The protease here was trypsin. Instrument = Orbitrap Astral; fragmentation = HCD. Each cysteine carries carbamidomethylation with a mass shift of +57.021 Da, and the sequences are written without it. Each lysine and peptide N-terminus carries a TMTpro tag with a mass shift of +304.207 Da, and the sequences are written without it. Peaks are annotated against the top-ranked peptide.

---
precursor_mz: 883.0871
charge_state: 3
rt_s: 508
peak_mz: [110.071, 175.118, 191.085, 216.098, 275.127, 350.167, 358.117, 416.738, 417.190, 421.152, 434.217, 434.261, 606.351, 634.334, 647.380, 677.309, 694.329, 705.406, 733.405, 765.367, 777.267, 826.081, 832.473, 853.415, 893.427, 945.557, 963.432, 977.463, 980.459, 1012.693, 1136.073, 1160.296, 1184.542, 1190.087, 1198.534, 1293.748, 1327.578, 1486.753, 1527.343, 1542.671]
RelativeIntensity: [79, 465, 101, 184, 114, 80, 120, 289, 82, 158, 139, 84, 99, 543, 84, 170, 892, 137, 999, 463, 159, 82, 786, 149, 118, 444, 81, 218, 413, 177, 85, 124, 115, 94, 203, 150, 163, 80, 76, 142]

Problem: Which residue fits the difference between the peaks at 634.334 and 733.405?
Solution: The spacing of 99.071 matches valine (V), whose residue mass is 99.068.

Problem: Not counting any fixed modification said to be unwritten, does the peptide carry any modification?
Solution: Modifications to report: none.

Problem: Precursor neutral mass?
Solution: It is 2646.239 Da, since (m/z − 1.00728) × 3 gives that value.

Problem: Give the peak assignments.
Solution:
| m/z | ion |
|---|---|
| 733.405 | b4 |
| 694.329 | y5 |
| 832.473 | b5 |
| 634.334 | b3 |
| 175.118 | y1 |
| 765.367 | y6 |
| 945.557 | b6 |
| 980.459 | y8 |
| 1198.534 | y10 |
| 216.098 | internal SQ |
| 677.309 | y5-NH3 |
| 1327.578 | y11 |
| 421.152 | internal PYC |
| 1542.671 | y14 |
| 434.217 | y3 |
| 705.406 | a4 |
| 893.427 | y7 |
| 434.261 | b1 |
| 417.190 | y3-NH3 |
| 963.432 | y8-NH3 |

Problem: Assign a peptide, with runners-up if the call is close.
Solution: EAEVVLCGGTESMSQAPYCVR (high, 99%)

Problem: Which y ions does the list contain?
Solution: y1, y3, y5, y6, y7, y8, y10, y11 and y14.

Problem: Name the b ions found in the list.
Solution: b1, b3, b4, b5 and b6.

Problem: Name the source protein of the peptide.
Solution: 3-ketoacyl-CoA thiolase, mitochondrial (ACAA2, P42765), residues 110 to 130.